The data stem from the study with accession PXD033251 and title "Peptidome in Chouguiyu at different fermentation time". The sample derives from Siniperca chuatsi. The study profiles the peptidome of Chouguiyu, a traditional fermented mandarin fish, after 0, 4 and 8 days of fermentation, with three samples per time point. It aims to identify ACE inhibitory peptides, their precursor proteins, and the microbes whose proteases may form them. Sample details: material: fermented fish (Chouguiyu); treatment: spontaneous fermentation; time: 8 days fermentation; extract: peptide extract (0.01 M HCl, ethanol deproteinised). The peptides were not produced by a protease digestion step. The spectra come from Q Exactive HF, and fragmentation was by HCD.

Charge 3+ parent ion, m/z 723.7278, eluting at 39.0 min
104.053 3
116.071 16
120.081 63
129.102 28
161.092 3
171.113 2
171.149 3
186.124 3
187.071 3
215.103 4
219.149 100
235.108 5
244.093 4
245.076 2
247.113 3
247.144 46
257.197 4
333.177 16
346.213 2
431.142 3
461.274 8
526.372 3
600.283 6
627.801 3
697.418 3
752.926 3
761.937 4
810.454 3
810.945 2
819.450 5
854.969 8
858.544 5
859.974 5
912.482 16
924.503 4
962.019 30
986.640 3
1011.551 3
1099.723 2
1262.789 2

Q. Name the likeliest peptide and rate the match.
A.
#1 FVVDADEMYLKGKLVKKEG, 99%

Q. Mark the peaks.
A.
y3: 333.177
y4: 461.274
y8: 858.544
y9: 986.640
y10: 1099.723
y11: 1262.789
y12^2: 697.418
y13^2: 761.937
y14^2: 819.450
y16^2: 912.482
y17^2: 962.019
y18^2: 1011.551
b2: 247.144
b3: 346.213
y2-H2O: 187.071
y13-H2O^2: 752.926
y14-H2O^2: 810.454
y14-NH3^2: 810.945
a2: 219.149
internal KG: 186.124
internal VD: 215.103
internal DE: 245.076
internal KK: 257.197
internal DADE: 431.142
imm M: 104.053
imm F: 120.081